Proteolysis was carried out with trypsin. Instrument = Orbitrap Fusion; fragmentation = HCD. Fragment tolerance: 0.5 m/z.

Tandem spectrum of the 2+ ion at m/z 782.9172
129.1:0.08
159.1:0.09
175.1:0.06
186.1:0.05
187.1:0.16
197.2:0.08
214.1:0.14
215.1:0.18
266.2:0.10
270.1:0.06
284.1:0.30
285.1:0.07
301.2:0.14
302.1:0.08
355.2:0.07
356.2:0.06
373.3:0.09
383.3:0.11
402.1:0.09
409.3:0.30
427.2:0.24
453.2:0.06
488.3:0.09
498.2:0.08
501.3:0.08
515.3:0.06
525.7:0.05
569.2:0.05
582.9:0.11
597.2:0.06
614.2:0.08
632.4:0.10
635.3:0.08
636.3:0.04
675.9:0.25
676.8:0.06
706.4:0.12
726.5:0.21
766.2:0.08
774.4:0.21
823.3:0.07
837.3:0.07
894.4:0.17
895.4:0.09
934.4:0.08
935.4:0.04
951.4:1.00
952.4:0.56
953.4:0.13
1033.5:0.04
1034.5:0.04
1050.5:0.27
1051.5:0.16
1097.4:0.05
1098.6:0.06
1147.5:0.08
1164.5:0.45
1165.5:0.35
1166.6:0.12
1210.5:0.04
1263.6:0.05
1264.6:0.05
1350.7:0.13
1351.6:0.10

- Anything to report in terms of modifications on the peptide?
  No, there is none to report.

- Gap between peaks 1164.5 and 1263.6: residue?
  A difference of 99.1 is observed; it matches valine (V), residue mass 99.1.

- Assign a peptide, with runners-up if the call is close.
  ITSVNVGGMAFRQGK
Reliability: 99%

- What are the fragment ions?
  129.1 y1-H2O | 186.1 y2-H2O | 187.1 a2 or y2-NH3 | 197.2 b2-H2O | 215.1 b2 | 284.1 b3-H2O | 302.1 b3 | 373.3 a4 | 383.3 b4-H2O | 488.3 y4 | 498.2 b5-NH3 | 515.3 b5 | 525.7 y10^2+ | 582.9 y11^2+ | 597.2 b6-NH3 | 614.2 b6 | 632.4 y12^2+ | 635.3 y5 | 636.3 y5 M+1 | 675.9 y13^2+ | 706.4 y6 | 726.5 y14^2+ | 837.3 y7 | 894.4 y8 | 895.4 y8 M+1 | 934.4 y9-NH3 | 935.4 y9-NH3 M+1 | 951.4 y9 | 952.4 y9 M+1 | 1033.5 y10-NH3 | 1050.5 y10 | 1051.5 y10 M+1 | 1147.5 y11-NH3 | 1164.5 y11 | 1165.5 y11 M+1 | 1263.6 y12 | 1264.6 y12 M+1 | 1350.7 y13 | 1351.6 y13 M+1

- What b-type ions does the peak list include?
  b2, b3, b5 and b6.

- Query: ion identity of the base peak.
  For m/z 951.4, the assignment is y9: the last 9 residues (GGMAFRQGK), charge 1+.